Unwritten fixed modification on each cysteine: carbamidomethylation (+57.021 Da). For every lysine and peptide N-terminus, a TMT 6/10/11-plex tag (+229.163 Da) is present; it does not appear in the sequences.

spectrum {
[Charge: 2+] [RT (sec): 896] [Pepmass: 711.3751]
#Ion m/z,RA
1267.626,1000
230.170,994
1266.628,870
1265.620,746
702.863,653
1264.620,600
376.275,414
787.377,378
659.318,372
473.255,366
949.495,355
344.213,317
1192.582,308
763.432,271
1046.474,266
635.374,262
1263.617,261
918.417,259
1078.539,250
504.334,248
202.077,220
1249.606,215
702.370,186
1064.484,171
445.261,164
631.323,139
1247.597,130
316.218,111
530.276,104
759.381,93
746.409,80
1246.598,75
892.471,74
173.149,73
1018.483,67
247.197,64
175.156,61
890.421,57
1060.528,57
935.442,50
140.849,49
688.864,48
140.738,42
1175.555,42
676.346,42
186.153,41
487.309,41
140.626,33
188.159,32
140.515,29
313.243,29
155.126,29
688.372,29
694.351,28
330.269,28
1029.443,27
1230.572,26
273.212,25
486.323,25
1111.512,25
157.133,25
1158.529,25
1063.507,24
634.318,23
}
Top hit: NEGEQMQK (confident, 99%)
Chemical formula: C53[13C]8H102N14[15N]2O20S; Mass error: -2.1 ppm; Share of listed intensity explained: 55%
Marked peaks:
* 230.170 = cleaved tag
* 702.863 = precursor-NH3++
* 376.275 = y1
* 787.377 = b5
* 659.318 = b4
* 473.255 = b2
* 949.495 = y6
* 344.213 = b1
* 763.432 = y4
* 1046.474 = b7
* 635.374 = y3
* 918.417 = b6
* 1078.539 = y7
* 504.334 = y2
* 702.370 = precursor-H2O++
* 445.261 = a2
* 631.323 = a4
* 316.218 = a1
* 530.276 = b3
* 759.381 = a5
* 746.409 = y4-NH3
* 892.471 = y5
* 1018.483 = a7
* 890.421 = a6
* 1060.528 = y7-H2O
* 487.309 = y2-NH3
* 1029.443 = b7-NH3
* 486.323 = y2-H2O

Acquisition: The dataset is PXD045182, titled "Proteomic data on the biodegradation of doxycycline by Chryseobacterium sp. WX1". organism=Chryseobacterium sp. P567. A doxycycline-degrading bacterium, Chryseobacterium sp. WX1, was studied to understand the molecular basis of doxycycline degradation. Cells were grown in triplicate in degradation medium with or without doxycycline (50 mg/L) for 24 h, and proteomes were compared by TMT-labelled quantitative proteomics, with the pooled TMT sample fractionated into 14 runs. Digest: trypsin. MS/MS on Orbitrap Exploris 480, fragmentation by HCD.